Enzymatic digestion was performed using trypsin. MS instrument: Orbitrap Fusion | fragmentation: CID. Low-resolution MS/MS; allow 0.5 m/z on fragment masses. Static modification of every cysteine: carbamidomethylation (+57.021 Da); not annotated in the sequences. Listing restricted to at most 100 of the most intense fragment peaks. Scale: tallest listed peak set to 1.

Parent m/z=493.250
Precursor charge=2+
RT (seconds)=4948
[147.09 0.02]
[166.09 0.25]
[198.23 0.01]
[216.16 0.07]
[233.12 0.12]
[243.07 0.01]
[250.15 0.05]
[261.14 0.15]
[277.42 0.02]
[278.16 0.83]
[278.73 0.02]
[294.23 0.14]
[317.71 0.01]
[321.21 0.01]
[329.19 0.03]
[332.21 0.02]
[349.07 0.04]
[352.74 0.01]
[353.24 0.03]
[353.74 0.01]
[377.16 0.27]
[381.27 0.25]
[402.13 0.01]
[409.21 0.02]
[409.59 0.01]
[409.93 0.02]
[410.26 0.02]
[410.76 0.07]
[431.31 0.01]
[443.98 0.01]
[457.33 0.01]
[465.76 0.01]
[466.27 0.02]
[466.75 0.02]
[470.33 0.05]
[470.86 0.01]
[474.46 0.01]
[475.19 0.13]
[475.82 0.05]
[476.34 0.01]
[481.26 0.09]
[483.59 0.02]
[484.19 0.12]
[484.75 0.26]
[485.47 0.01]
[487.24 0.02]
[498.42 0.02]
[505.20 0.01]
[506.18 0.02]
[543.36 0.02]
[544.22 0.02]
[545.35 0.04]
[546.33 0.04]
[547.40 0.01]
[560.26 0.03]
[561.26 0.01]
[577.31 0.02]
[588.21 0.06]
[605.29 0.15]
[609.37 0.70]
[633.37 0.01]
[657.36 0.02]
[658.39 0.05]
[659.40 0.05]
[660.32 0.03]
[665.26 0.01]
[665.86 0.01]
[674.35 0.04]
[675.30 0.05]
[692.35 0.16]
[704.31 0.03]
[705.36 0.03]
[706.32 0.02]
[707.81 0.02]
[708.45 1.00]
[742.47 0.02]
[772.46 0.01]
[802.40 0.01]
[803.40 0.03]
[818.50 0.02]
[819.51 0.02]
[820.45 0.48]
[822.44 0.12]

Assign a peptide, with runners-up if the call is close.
{"YNVDLSKF": "secure"}

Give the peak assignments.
{"166.09": "y1", "250.15": "a2", "261.14": "b2-NH3", "278.16": "b2", "294.23": "y2", "377.16": "b3", "381.27": "y3", "475.19": "b4-NH3", "484.19": "parent-H2O++", "577.31": "a5", "588.21": "b5-NH3", "605.29": "b5", "609.37": "y5", "674.35": "b6-H2O", "675.30": "b6-NH3", "692.35": "b6", "708.45": "y6", "803.40": "b7-NH3", "820.45": "b7", "822.44": "y7"}